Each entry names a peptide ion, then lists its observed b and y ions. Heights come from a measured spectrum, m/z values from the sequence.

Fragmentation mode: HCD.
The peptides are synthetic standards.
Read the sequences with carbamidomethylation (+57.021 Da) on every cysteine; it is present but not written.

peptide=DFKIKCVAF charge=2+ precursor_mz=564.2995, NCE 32
1) mz:166.086 h:999 id:y(1)
2) mz:237.123 h:589 id:y(2)
3) mz:263.103 h:190 id:b(2)
4) mz:336.192 h:20 id:y(3)
5) mz:391.198 h:160 id:b(3)
6) mz:396.707 h:180 id:b(6) 2+
7) mz:433.252 h:360 id:y(7) 2+
8) mz:446.241 h:140 id:b(7) 2+
9) mz:481.760 h:140 id:b(8) 2+
10) mz:496.222 h:80 id:y(4)
11) mz:504.282 h:450 id:b(4)
12) mz:506.786 h:240 id:y(8) 2+
13) mz:624.317 h:350 id:y(5)
14) mz:632.377 h:80 id:b(5)
15) mz:737.401 h:350 id:y(6)
16) mz:792.407 h:120 id:b(6)
17) mz:865.496 h:310 id:y(7)
18) mz:891.476 h:190 id:b(7)
19) mz:962.513 h:140 id:b(8)

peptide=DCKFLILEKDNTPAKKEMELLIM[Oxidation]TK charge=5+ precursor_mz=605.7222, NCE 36
1) mz:147.113 h:599 id:y(1)
2) mz:248.160 h:390 id:y(2)
3) mz:254.644 h:70 id:y(4) 2+
4) mz:276.065 h:370 id:b(2)
5) mz:311.186 h:140 id:y(5) 2+
6) mz:332.660 h:20 id:b(5) 2+
7) mz:367.728 h:20 id:y(6) 2+
8) mz:389.202 h:30 id:b(6) 2+
9) mz:395.196 h:639 id:y(3)
10) mz:404.160 h:180 id:b(3)
11) mz:493.250 h:20 id:b(12) 3+
12) mz:497.769 h:40 id:y(8) 2+
13) mz:508.280 h:999 id:y(4)
14) mz:516.623 h:70 id:y(13) 3+
15) mz:549.280 h:120 id:b(14) 3+
16) mz:550.305 h:50 id:y(14) 3+
17) mz:551.228 h:380 id:b(4)
18) mz:562.291 h:70 id:y(9) 2+
19) mz:574.313 h:110 id:b(9) 2+
20) mz:588.320 h:50 id:y(15) 3+
21) mz:621.364 h:569 id:y(5)
22) mz:626.338 h:70 id:y(10) 2+
23) mz:631.826 h:70 id:b(10) 2+
24) mz:664.312 h:539 id:b(5)
25) mz:669.360 h:150 id:y(17) 3+
26) mz:688.848 h:110 id:b(11) 2+
27) mz:690.385 h:70 id:y(11) 2+
28) mz:712.374 h:100 id:y(18) 3+
29) mz:721.371 h:30 id:b(18) 3+
30) mz:725.904 h:40 id:y(12) 2+
31) mz:734.448 h:180 id:y(6)
32) mz:739.371 h:60 id:b(12) 2+
33) mz:750.069 h:120 id:y(19) 3+
34) mz:774.430 h:130 id:y(13) 2+
35) mz:777.396 h:230 id:b(6)
36) mz:787.764 h:50 id:y(20) 3+
37) mz:802.080 h:40 id:b(20) 3+
38) mz:825.458 h:50 id:y(21) 3+
39) mz:863.491 h:50 id:y(7)
40) mz:890.480 h:40 id:b(7)
41) mz:994.531 h:60 id:y(8)
42) mz:1003.537 h:40 id:y(17) 2+
43) mz:1123.574 h:40 id:y(9)

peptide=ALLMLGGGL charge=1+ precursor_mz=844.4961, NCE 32
1) mz:132.102 h:50 id:y(1)
2) mz:185.128 h:340 id:b(2)
3) mz:189.123 h:60 id:y(2)
4) mz:246.145 h:50 id:y(3)
5) mz:298.213 h:999 id:b(3)
6) mz:303.166 h:140 id:y(4)
7) mz:416.250 h:240 id:y(5)
8) mz:429.253 h:400 id:b(4)
9) mz:542.337 h:50 id:b(5)
10) mz:547.291 h:120 id:y(6)
11) mz:656.380 h:30 id:b(7)
12) mz:660.375 h:40 id:y(7)
13) mz:713.401 h:90 id:b(8)

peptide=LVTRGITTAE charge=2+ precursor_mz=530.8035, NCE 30
1) mz:148.060 h:999 id:y(1)
2) mz:213.160 h:300 id:b(2)
3) mz:219.098 h:719 id:y(2)
4) mz:320.145 h:140 id:y(3)
5) mz:320.711 h:50 id:b(6) 2+
6) mz:421.193 h:60 id:y(4)
7) mz:421.758 h:50 id:b(8) 2+
8) mz:470.309 h:60 id:b(4)
9) mz:640.414 h:370 id:b(6)
10) mz:741.462 h:330 id:b(7)
11) mz:747.400 h:80 id:y(7)
12) mz:842.509 h:669 id:b(8)
13) mz:848.447 h:689 id:y(8)
14) mz:913.547 h:809 id:b(9)
15) mz:947.516 h:90 id:y(9)

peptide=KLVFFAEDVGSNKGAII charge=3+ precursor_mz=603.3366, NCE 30
1) mz:132.102 h:999 id:y(1)
2) mz:242.186 h:70 id:b(2)
3) mz:245.186 h:220 id:y(2)
4) mz:341.255 h:310 id:b(3)
5) mz:353.718 h:20 id:b(6) 2+
6) mz:418.239 h:30 id:b(7) 2+
7) mz:429.756 h:20 id:y(9) 2+
8) mz:475.753 h:50 id:b(8) 2+
9) mz:487.269 h:30 id:y(10) 2+
10) mz:488.323 h:270 id:b(4)
11) mz:501.340 h:70 id:y(5)
12) mz:525.287 h:10 id:b(9) 2+
13) mz:615.382 h:70 id:y(6)
14) mz:635.392 h:330 id:b(5)
15) mz:702.414 h:160 id:y(7)
16) mz:706.429 h:330 id:b(6)
17) mz:718.383 h:40 id:b(13) 2+
18) mz:746.893 h:170 id:b(14) 2+
19) mz:759.436 h:869 id:y(8)
20) mz:782.412 h:639 id:b(15) 2+
21) mz:783.912 h:50 id:y(15) 2+
22) mz:835.471 h:170 id:b(7)
23) mz:838.954 h:130 id:b(16) 2+
24) mz:950.498 h:889 id:b(8)
25) mz:973.531 h:60 id:y(10)
26) mz:1049.567 h:140 id:b(9)
27) mz:1106.588 h:50 id:b(10)
28) mz:1193.620 h:20 id:b(11)
29) mz:1307.663 h:50 id:b(12)
30) mz:1435.758 h:20 id:b(13)

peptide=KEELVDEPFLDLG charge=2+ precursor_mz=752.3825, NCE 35
1) mz:189.123 h:470 id:y(2)
2) mz:258.145 h:110 id:b(2)
3) mz:304.150 h:70 id:y(3)
4) mz:357.687 h:10 id:b(6) 2+
5) mz:387.187 h:110 id:b(3)
6) mz:417.234 h:30 id:y(4)
7) mz:422.208 h:40 id:b(7) 2+
8) mz:470.735 h:90 id:b(8) 2+
9) mz:500.271 h:200 id:b(4)
10) mz:544.269 h:20 id:b(9) 2+
11) mz:599.340 h:500 id:b(5)
12) mz:661.356 h:110 id:y(6)
13) mz:714.367 h:380 id:b(6)
14) mz:843.409 h:999 id:b(7)
15) mz:940.462 h:50 id:b(8)
16) mz:1087.531 h:420 id:b(9)
17) mz:1200.615 h:70 id:b(10)
18) mz:1315.642 h:330 id:b(11)

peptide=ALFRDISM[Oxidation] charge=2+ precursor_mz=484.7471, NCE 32
1) mz:166.053 h:849 id:y(1)
2) mz:185.128 h:210 id:b(2)
3) mz:253.085 h:450 id:y(2)
4) mz:488.298 h:90 id:b(4)
5) mz:603.325 h:669 id:b(5)
6) mz:637.297 h:190 id:y(5)
7) mz:716.409 h:350 id:b(6)
8) mz:784.366 h:999 id:y(6)
9) mz:803.441 h:360 id:b(7)
10) mz:897.450 h:70 id:y(7)

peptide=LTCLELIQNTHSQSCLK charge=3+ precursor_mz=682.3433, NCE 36
1) mz:147.113 h:442 id:y(1)
2) mz:215.139 h:946 id:b(2)
3) mz:260.197 h:337 id:y(2)
4) mz:375.170 h:421 id:b(3)
5) mz:420.228 h:231 id:y(3)
6) mz:430.208 h:126 id:y(7) 2+
7) mz:480.732 h:84 id:y(8) 2+
8) mz:488.254 h:179 id:b(4)
9) mz:507.260 h:505 id:y(4)
10) mz:537.753 h:158 id:y(9) 2+
11) mz:601.783 h:347 id:y(10) 2+
12) mz:617.296 h:189 id:b(5)
13) mz:635.318 h:252 id:y(5)
14) mz:658.325 h:599 id:y(11) 2+
15) mz:705.856 h:53 id:b(12) 2+
16) mz:714.867 h:305 id:y(12) 2+
17) mz:722.350 h:999 id:y(6)
18) mz:730.380 h:32 id:b(6)
19) mz:779.388 h:284 id:y(13) 2+
20) mz:835.930 h:263 id:y(14) 2+
21) mz:859.409 h:673 id:y(7)
22) mz:915.945 h:116 id:y(15) 2+
23) mz:960.457 h:484 id:y(8)
24) mz:1074.500 h:768 id:y(9)
25) mz:1202.558 h:547 id:y(10)
26) mz:1315.642 h:347 id:y(11)
27) mz:1428.726 h:105 id:y(12)

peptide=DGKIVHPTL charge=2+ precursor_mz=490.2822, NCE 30
1) mz:132.102 h:40 id:y(1)
2) mz:173.056 h:20 id:b(2)
3) mz:233.150 h:200 id:y(2)
4) mz:301.151 h:130 id:b(3)
5) mz:325.685 h:100 id:b(6) 2+
6) mz:330.202 h:999 id:y(3)
7) mz:374.211 h:50 id:b(7) 2+
8) mz:404.258 h:110 id:y(7) 2+
9) mz:414.235 h:200 id:b(4)
10) mz:424.735 h:320 id:b(8) 2+
11) mz:432.769 h:300 id:y(8) 2+
12) mz:467.261 h:160 id:y(4)
13) mz:513.303 h:150 id:b(5)
14) mz:566.330 h:140 id:y(5)
15) mz:650.362 h:849 id:b(6)
16) mz:679.414 h:270 id:y(6)
17) mz:747.415 h:20 id:b(7)
18) mz:807.509 h:20 id:y(7)

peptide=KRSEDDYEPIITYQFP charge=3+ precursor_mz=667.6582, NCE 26
1) mz:116.071 h:999 id:y(1)
2) mz:263.139 h:450 id:y(2)
3) mz:512.223 h:90 id:b(8) 2+
4) mz:560.749 h:60 id:b(9) 2+
5) mz:616.305 h:30 id:b(5)
6) mz:617.291 h:200 id:b(10) 2+
7) mz:673.833 h:260 id:b(11) 2+
8) mz:724.357 h:400 id:b(12) 2+
9) mz:731.332 h:40 id:b(6)
10) mz:805.888 h:190 id:b(13) 2+
11) mz:869.918 h:679 id:b(14) 2+
12) mz:943.452 h:320 id:b(15) 2+
13) mz:978.529 h:50 id:y(8)
14) mz:1023.438 h:130 id:b(8)
15) mz:1233.575 h:30 id:b(10)
16) mz:1346.659 h:30 id:b(11)

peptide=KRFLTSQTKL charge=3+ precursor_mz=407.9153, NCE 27
1) mz:132.102 h:632 id:y(1)
2) mz:216.640 h:33 id:b(3) 2+
3) mz:245.155 h:33 id:y(4) 2+
4) mz:260.197 h:416 id:y(2)
5) mz:273.182 h:150 id:b(4) 2+
6) mz:285.203 h:67 id:b(2)
7) mz:288.671 h:83 id:y(5) 2+
8) mz:323.705 h:117 id:b(5) 2+
9) mz:339.195 h:33 id:y(6) 2+
10) mz:361.245 h:533 id:y(3)
11) mz:367.221 h:150 id:b(6) 2+
12) mz:431.251 h:133 id:b(7) 2+
13) mz:432.272 h:83 id:b(3)
14) mz:481.775 h:133 id:b(8) 2+
15) mz:489.303 h:283 id:y(4)
16) mz:545.356 h:300 id:b(4)
17) mz:545.822 h:300 id:b(9) 2+
18) mz:547.322 h:133 id:y(9) 2+
19) mz:576.335 h:999 id:y(5)
20) mz:646.404 h:133 id:b(5)
21) mz:677.383 h:416 id:y(6)
22) mz:733.436 h:117 id:b(6)
23) mz:861.494 h:266 id:b(7)
24) mz:962.542 h:200 id:b(8)